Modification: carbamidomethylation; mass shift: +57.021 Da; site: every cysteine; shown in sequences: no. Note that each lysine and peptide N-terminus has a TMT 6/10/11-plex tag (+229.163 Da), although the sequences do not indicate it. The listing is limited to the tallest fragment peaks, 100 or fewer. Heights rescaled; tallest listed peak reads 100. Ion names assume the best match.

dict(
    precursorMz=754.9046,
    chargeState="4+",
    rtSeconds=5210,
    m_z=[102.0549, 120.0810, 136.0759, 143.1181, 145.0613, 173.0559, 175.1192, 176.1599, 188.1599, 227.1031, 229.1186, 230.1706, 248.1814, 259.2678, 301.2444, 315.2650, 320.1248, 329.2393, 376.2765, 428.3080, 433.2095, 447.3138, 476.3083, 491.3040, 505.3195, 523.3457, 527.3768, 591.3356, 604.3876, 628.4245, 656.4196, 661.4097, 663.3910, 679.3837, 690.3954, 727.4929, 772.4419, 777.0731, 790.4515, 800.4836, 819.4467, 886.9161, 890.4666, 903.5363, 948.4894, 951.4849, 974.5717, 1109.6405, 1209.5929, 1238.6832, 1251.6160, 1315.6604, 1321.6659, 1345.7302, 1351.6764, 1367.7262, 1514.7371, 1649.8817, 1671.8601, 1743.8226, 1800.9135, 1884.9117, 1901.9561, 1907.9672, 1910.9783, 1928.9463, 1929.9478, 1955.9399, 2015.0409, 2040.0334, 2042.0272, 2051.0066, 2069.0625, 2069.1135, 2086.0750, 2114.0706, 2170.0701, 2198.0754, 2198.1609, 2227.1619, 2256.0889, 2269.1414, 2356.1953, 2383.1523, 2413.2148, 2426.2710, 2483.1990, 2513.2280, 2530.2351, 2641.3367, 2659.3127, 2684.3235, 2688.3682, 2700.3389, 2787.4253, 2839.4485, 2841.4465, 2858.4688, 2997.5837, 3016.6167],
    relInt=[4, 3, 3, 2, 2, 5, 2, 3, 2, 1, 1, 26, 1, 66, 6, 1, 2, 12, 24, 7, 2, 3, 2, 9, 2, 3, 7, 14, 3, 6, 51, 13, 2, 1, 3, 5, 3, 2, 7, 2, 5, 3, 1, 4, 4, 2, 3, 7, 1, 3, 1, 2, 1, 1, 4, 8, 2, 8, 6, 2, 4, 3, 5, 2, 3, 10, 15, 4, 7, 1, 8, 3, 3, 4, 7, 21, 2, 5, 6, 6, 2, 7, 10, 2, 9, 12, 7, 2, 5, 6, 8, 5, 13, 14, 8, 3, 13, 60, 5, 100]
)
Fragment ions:
  3016.6167 prec
  230.1706 whole tag
  376.2765 y1
  2114.0706 b15
  1929.9478 b13
  591.3356 b3
  661.4097 y4
  2688.3682 y20
  2426.2710 y18
  329.2393 b1
  2356.1953 b17
  491.3040 y2
  2413.2148 b18
  1649.8817 b11
  1367.7262 y10
  2086.0750 a15
  790.4515 y5
  2198.1609 y16
  2641.3367 b20
  301.2444 a1
  2227.1619 b16
  1901.9561 a13
  819.4467 b5
  2069.1135 y15
  948.4894 b6
  903.5363 y6
  102.0549 E immonium
  974.5717 y7
  120.0810 F immonium
  604.3876 y3
  772.4419 y5-H2O
  1238.6832 y9
  476.3083 b2
Peptide candidates:
1) VFDVEEAGKTDEEIALEGIDK + a sodium ion in place of a proton (+21.982 Da) (site open), 90%

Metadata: Sample species: Bacillus subtilis PY79. Sample details: strain: PY79; material: mature spores; extract: high pH reversed-phase peptide fraction; fraction: 1. The proteins were cleaved with trypsin. Run on Orbitrap Fusion.